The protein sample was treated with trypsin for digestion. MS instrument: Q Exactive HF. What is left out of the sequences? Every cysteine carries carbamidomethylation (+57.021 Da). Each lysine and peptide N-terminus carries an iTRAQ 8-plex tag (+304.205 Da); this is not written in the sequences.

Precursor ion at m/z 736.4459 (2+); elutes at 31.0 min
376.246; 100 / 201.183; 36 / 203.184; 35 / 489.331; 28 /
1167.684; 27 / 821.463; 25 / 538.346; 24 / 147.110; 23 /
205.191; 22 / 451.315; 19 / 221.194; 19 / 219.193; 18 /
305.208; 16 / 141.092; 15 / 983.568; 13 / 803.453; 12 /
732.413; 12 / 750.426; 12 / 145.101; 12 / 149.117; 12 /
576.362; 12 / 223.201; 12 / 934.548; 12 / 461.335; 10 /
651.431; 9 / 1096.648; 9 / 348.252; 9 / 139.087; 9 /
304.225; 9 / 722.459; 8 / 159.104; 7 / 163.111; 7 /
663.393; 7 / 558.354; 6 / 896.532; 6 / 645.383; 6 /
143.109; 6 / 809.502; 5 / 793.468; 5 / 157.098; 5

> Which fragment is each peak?
451.315 -> y1 +K, 538.346 -> y2 +S, 651.431 -> y3 +I, 722.459 -> y4 +A, 809.502 -> y5 +S, 896.532 -> y6 +S, 983.568 -> y7 +S, 1096.648 -> y8 +I, 376.246 -> b1 +A, 489.331 -> b2 +I, 576.362 -> b3 +S, 663.393 -> b4 +S, 750.426 -> b5 +S, 821.463 -> b6 +A, 934.548 -> b7 +I, 558.354 -> b3-18, 645.383 -> b4-18, 732.413 -> b5-18, 803.453 -> b6-18, 348.252 -> a1, 461.335 -> a2, 793.468 -> a6, 305.208 -> intact tag

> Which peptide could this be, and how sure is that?
AISSSAISK - confident

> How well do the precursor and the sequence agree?
Theory gives m/z 736.4506; the error is then -6.4 ppm.

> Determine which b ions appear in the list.
b1, b2, b3, b4, b5, b6 and b7.

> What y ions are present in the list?
y1, y2, y3, y4, y5, y6, y7 and y8.

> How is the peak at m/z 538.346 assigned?
Peak m/z 538.346 -> y2: the last 2 residues (SK), charge 1+.